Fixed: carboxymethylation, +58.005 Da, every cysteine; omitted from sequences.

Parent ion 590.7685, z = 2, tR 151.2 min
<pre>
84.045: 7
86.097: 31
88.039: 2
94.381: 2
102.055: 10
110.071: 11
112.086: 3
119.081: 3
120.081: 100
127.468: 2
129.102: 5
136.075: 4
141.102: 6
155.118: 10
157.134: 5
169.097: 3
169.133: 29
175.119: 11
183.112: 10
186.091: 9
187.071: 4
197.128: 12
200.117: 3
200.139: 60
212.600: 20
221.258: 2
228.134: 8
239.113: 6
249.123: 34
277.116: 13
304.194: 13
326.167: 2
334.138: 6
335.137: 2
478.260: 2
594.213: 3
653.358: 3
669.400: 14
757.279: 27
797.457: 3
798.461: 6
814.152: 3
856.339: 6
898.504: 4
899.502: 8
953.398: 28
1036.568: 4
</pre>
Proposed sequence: NIPVYECER
ID confidence: very strong, 99%
Matched intensity: 35%
Cleavages seen: 5 of 8
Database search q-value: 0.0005
Observed mass: 1179.522 Da
Stretches of unproven order: N1-I2, E6-E8
Interpreted peaks: 84.045 -> Imm-E-H2O | 86.097 -> Imm-L/I | 102.055 -> Imm-E | 112.086 -> Imm-R-NH3 | 136.075 -> Imm-Y | 175.119 -> y1 | 200.139 -> a2 | 228.134 -> b2 | 594.213 -> y4 | 757.279 -> y5 | 856.339 -> y6 | 953.398 -> y7
Probable co-eluting peptide: FEGEPATHTQPGVQLR, charge 3, m/z 589.63; its peaks: 277.116 -> b2 | 334.138 -> b3 | 669.400 -> y6 | 797.457 -> y7 | 898.504 -> y8

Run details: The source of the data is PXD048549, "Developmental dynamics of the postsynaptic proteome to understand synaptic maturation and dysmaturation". Species listed for the study: Callithrix jacchus and Mus musculus. Sample conditions: health: normal; time: adult; extract: postsynaptic density fraction. The digest was prepared with trypsin. Fragment spectra were generated by HCD and measured on Q Exactive HF-X.